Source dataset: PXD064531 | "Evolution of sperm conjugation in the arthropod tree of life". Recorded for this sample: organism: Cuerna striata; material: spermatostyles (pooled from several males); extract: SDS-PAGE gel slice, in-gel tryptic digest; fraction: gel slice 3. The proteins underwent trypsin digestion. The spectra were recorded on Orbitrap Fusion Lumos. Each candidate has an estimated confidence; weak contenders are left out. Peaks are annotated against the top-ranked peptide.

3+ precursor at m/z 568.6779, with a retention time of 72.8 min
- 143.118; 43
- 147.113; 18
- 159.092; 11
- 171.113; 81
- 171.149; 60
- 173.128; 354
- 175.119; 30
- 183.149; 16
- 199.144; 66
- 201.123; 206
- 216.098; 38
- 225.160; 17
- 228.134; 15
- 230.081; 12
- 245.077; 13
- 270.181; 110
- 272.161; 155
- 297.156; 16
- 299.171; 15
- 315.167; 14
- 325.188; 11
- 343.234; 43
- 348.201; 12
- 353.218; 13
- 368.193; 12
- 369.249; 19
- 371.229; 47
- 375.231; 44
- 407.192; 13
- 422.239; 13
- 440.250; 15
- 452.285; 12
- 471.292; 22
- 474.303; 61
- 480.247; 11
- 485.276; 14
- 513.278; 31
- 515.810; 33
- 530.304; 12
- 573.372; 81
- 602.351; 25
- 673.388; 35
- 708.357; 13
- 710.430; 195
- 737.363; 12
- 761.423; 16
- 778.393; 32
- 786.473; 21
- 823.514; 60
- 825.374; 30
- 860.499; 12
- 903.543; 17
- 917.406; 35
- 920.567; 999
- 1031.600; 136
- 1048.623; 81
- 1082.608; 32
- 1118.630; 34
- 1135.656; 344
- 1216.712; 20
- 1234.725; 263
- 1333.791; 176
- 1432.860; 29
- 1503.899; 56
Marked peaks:
- y8, 920.567
- a2, 173.128
- y10, 1135.656
- y11, 1234.725
- b2, 201.123
- y6, 710.430
- y12, 1333.791
- b3, 272.161
- y9-17, 1031.600
- internal-VAV, 270.181
- y5, 573.372
- internal-VA, 171.113
- y9, 1048.623
- internal-VV, 199.144
- y4, 474.303
- y7, 823.514
- internal-VV-28, 171.149
- y14, 1503.899
- b4, 371.229
- y3, 375.231
- internal-VA-28, 143.118
- a4, 343.234
- internal-SQ, 216.098
- y10-17, 1118.630
- y9-18^2, 515.810
- y1, 175.119
- y13, 1432.860
- y11-18, 1216.712
- internal-VAVV, 369.249
- y8-17, 903.543
- internal-VSQ-18, 297.156
- internal-VSQ, 315.167
- b4-18, 353.218
- internal-PLH, 348.201
- b5-18, 452.285
Potential peptides: {"TVAVVVSQPLHVVTVR": "99%"}
Modified residues: none; Chemical formula: C77H134N22O21; Share of listed intensity explained: 88%; Cleavages seen: 13 of 15; From protein: Mitochondrial carrier protein (g.8262, A0A1B6GB83); Location: 134-149; Stretches of unproven order: T1-V2, T14-V15